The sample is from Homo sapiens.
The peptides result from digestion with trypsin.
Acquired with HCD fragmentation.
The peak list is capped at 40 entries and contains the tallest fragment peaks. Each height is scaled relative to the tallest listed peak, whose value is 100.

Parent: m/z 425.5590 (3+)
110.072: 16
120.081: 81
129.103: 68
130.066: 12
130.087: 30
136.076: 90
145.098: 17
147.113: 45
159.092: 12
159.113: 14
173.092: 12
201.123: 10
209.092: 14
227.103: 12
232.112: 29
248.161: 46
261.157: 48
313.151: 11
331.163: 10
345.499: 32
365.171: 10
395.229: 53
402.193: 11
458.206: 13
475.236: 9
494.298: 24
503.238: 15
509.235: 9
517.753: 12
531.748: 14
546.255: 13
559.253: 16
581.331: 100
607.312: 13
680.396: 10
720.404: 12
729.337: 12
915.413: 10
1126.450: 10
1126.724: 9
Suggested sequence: TAGTYTVSVFTK (confidence 0.99)
Modified residues: none
Elemental formula: C58H91N13O19
Precursor mass error: -0.2 ppm
Bond coverage: 8 of 11
From protein: Tyrosine-protein kinase ITK/TSK (ITK, Q08881)
Residues: 269-280
Precursor neutral mass: 1273.655 Da
Residues whose order the peaks leave open: T1-A2, G3-T4, Y5-T6
Fragment matches:
- 120.081: imm F
- 129.103: y1-H2O
- 130.087: y1-NH3
- 136.076: imm Y
- 145.098: a2
- 147.113: y1
- 173.092: b2
- 201.123: int. TV
- 248.161: y2
- 313.151: b4-H2O
- 331.163: b4
- 395.229: y3
- 494.298: y4
- 581.331: y5
- 680.396: y6